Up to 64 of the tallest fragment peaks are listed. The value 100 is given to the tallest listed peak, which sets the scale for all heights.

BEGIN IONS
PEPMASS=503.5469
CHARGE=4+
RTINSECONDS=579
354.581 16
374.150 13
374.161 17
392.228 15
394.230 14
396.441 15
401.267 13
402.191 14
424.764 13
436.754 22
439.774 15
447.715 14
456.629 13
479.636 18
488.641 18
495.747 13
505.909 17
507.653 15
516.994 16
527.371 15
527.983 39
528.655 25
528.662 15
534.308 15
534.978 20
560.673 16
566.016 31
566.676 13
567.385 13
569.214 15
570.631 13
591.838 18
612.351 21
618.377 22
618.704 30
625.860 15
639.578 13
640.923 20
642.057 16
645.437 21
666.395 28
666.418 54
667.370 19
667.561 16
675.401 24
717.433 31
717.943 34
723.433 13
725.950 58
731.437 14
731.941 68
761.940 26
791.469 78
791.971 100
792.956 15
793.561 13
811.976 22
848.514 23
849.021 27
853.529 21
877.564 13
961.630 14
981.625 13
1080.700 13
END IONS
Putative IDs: {"SASAIMGNAKVKAHGKKVIT": "highly likely, 90%"}
PTMs: none | Error: +8.8 ppm | Share of listed intensity explained: 26% | Residues whose order the peaks leave open: S1-I5, G7-K10, A13-H14, G15-T20
Peak annotations: 527.983 is y(15)+++; 645.437 is y(6); 717.433 is y(14)-NH3++; 725.950 is y(14)++; 791.469 is y(15)++; 791.971 is y(15)++ M+1; 853.529 is y(8); 981.625 is y(9); 1080.700 is y(10)

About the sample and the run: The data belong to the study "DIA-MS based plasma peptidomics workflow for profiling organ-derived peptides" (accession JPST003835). Origin (species): Mus musculus. The sample: material: liver; extract: endogenous peptide extract. No enzymatic digestion preceded the measurement of these peptides. The instrument used was timsTOF HT.